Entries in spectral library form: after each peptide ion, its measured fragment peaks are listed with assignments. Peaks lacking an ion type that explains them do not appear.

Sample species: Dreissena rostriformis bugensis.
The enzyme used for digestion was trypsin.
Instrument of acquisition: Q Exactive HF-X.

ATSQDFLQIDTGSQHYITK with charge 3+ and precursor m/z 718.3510
101.071	38	immonium Q
110.071	31	immonium H
120.081	59	immonium F
129.102	100	y1-H2O
130.086	33	y1-NH3
136.076	39	immonium Y
145.097	51	a2
147.113	54	y1
155.081	27	b2-H2O
171.077	14	internal-TS-H2O
173.092	56	b2
187.144	18	internal-IT-CO
189.087	16	internal-TS
197.127	18	internal-IT-H2O
214.157	16	internal-LQ-CO
215.139	28	internal-IT
216.098	68	internal-SQ
235.108	36	internal-DF-CO
242.113	25	b3-H2O
242.150	36	internal-LQ
244.094	42	internal-QD
248.161	37	y2
263.104	37	internal-DF
331.124	41	internal-SQD
361.245	23	y3
376.185	23	internal-DFL
478.193	21	internal-SQDF
504.246	22	internal-QDFL
517.764	16	y9(2+)
524.307	19	y4
661.369	20	y5
687.336	37	y12-NH3(2+)
695.853	18	y12(2+)
876.454	16	y7
933.479	34	y8
1034.517	45	y9
1149.561	68	y10
1262.650	43	y11
ID confidence: 99%

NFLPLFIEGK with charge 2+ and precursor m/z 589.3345
120.081	44	immonium F
129.103	26	y1-H2O
130.086	13	y1-NH3
147.112	16	y1
183.149	13	internal-LP-CO
186.125	6	y2-H2O
204.135	14	y2
211.144	24	internal-LP
233.164	14	internal-FL-CO
234.123	100	a2
261.159	9	internal-FL
262.119	41	b2
315.167	10	y3-H2O
333.178	12	y3
357.194	10	b3-H2O
358.215	30	internal-FLP
375.202	37	b3
402.236	7	y7(2+)
446.258	15	y4
471.299	16	internal-FLPL
593.330	23	y5
600.339	11	internal-PLFIE
706.412	10	y6
803.467	72	y7
916.545	13	y8
ID confidence: 99%

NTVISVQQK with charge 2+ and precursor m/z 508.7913
129.102	9	y1-H2O
147.112	6	y1
173.129	6	internal-TV-CO
188.103	26	a2
198.088	23	b2-H2O
201.124	4	internal-TV
216.098	32	b2
258.145	5	y2-NH3
275.171	3	y2
287.170	4	a3
297.156	21	b3-H2O
298.140	3	b3-NH3
315.166	14	b3
502.298	11	y4
589.330	59	y5
702.413	100	y6
801.481	56	y7
ID confidence: 99%

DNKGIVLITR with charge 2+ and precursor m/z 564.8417
175.119	17	y1
230.077	6	b2
259.141	5	y2-NH3
270.181	4	internal-GIV
276.167	5	y2
389.250	8	y3
398.168	9	b4-NH3
415.194	9	b4
450.304	16	y8(2+)
502.334	20	y4
507.325	6	y9(2+)
556.328	13	p-NH3(2+)
601.402	43	y5
714.484	26	y6
771.507	100	y7
ID confidence: 99%

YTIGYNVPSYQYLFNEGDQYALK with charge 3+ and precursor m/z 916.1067
101.071	11	immonium Q
120.081	42	immonium F
129.102	12	y1-H2O
130.086	11	y1-NH3
136.076	100	immonium Y
147.113	19	y1
171.112	6	internal-IG
185.092	7	internal-PS
197.129	6	internal-VP
216.097	8	internal-NE-CO
237.125	7	a2
244.093	8	internal-NE
247.108	8	b2-H2O
249.159	8	internal-YL-CO
260.197	10	y2
262.119	7	internal-FN
265.118	7	b2
277.155	7	internal-YL
292.130	10	internal-YQ
331.234	11	y3
335.133	5	internal-GYN
360.193	6	b3-H2O
434.204	5	internal-GYNV
448.220	6	internal-IGYN
476.215	30	internal-PSYQ
494.296	15	y4
622.354	13	y5
639.277	10	internal-PSYQY
752.363	9	internal-PSYQYL
793.384	15	b7-H2O
794.401	36	y7
811.395	21	b7
923.442	17	y8
1020.460	6	y9-NH3
1037.495	28	y9
1167.530	9	y10-NH3
1184.556	33	y10
1286.590	8	b11
ID confidence: 99%